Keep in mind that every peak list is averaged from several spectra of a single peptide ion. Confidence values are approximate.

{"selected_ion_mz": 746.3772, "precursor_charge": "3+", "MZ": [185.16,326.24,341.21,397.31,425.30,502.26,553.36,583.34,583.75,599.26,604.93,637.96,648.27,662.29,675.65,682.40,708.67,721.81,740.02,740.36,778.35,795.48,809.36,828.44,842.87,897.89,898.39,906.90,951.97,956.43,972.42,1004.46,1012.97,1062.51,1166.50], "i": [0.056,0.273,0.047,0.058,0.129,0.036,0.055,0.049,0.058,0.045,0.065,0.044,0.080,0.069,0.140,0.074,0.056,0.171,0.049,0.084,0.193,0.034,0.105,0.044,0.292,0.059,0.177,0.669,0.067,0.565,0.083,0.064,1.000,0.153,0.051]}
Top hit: IVLVQELFEGHYFC(+57.02)QAQR
ID confidence: 0.99
Alternative assignments: none found
Elemental formula: C102H153N27O28S; Calculated mass: 2236.1099 Da; Explained intensity: 94%; Backbone bonds with an ion: 13 of 17; Stretches of unproven order: G10-H11, Q15-R18
Peak annotations:
a2: 185.16
b3: 326.24
int. LVQ: 341.21
a4: 397.31
b4: 425.30
y4: 502.26
b5: 553.36
y9++: 583.75
y15+++: 637.96
y10++: 648.27
y5: 662.29
y16+++: 675.65
b6: 682.40
y17+++: 708.67
y11++: 721.81
precursor-H2O+++: 740.36
y12++: 778.35
b7: 795.48
y6: 809.36
y13++: 842.87
y14-H2O++: 897.89
y14-NH3++: 898.39
y14++: 906.90
y15++: 956.43
y7: 972.42
y16-NH3++: 1004.46
y16++: 1012.97
y17++: 1062.51
y9: 1166.50

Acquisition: Species sampled: Zea mays. Fragmentation was done with CID.